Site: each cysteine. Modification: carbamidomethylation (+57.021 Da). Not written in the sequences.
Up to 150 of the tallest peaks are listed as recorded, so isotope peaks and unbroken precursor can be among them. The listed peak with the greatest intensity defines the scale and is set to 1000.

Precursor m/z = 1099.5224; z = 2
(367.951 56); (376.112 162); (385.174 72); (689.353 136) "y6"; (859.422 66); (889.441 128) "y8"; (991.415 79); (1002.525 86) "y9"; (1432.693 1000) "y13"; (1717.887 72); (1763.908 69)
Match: IFEDNFPADFIAEGIDQTR, low, 60%; or none of these, low, 40%
Measured neutral mass: 2197.030 Da

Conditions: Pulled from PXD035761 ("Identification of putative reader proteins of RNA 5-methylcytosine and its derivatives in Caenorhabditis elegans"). The sample derives from Caenorhabditis elegans. Sample details: material: whole worm lysate, RNA bait pulldown; time: gravid adult; medium: NGM plates with E. coli HB101. Digested with trypsin. MS used: Q Exactive. Fragments with a clear isotope pattern were recalculated as singly charged ions.